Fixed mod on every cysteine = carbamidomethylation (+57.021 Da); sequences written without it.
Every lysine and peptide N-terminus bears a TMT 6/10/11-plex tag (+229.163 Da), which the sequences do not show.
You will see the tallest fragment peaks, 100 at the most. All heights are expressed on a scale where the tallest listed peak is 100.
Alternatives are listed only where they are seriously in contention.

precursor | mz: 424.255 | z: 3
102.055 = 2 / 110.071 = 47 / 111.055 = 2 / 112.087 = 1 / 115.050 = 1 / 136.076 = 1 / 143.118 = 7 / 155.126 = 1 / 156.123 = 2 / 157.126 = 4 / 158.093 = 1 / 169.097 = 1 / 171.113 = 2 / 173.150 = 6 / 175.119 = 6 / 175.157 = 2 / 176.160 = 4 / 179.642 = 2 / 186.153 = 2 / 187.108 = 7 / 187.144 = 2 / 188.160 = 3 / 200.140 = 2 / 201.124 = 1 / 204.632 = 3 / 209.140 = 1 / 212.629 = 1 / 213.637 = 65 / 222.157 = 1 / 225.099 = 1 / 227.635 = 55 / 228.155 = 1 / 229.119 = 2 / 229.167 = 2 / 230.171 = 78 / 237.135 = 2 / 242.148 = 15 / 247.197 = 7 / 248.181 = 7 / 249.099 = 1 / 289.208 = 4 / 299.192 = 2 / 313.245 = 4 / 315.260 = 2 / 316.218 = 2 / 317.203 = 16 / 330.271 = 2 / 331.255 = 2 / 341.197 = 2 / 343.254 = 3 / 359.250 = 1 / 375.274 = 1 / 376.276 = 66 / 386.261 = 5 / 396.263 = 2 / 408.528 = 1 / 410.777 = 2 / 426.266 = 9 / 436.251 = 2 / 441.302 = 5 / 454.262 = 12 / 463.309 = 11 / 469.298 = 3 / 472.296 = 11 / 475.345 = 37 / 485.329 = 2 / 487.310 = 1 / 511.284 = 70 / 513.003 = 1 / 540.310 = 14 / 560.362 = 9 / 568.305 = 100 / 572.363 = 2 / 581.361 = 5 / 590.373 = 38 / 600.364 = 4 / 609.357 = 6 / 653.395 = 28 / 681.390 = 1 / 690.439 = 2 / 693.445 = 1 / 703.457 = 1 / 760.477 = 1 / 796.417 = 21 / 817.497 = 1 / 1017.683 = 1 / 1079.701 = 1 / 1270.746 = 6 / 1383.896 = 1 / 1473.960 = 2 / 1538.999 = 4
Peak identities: 376.276 = y1+, 475.345 = y2+, 590.373 = y3+, 703.457 = y4+, 760.477 = y5+, 817.497 = y6+, 317.203 = b1+, 454.262 = b2+, 227.635 = b2++, 511.284 = b3+, 568.305 = b4+, 681.390 = b5+, 341.197 = b5++, 796.417 = b6+, 359.250 = y1-NH3+, 572.363 = y3-H2O+, 436.251 = b2-H2O+, 289.208 = a1+, 426.266 = a2+, 540.310 = a4+, 653.395 = a5+, 1270.746 = prec+, 115.050 = GG internal, 143.118 = GI-CO internal, 171.113 = GI internal, 201.124 = ID-CO internal, 229.119 = ID internal, 110.071 = imm(H), 230.171 = cleaved tag
Best candidate: SHGGIDVK
Estimated confidence: 99%
Also possible: n/a
Modifications: only the fixed ones | Molecular formula: C50[13C]8H97N13[15N]2O16 | Backbone bonds with an ion: 7 of 7 | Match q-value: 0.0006 | Organism: Homo sapiens | Precursor neutral mass: 1269.743 Da | Order not fixed by the main ion series: none

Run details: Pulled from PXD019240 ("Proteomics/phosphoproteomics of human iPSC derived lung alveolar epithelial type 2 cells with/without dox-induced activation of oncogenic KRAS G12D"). This sample is of Homo sapiens origin. Experimental condition: strain: iPSC line with NKX2-1 GFP and SFTPC tdTomato reporters; material: iPSC-derived alveolar epithelial type 2 cells; genotype: doxycycline-inducible KRAS G12D in AAVS1; extract: whole proteome; tmt mix: doxycycline vs vehicle. Proteins were digested with trypsin. Spectrometer: Q Exactive HF-X. Fragments with a clear isotope pattern were recalculated as singly charged ions.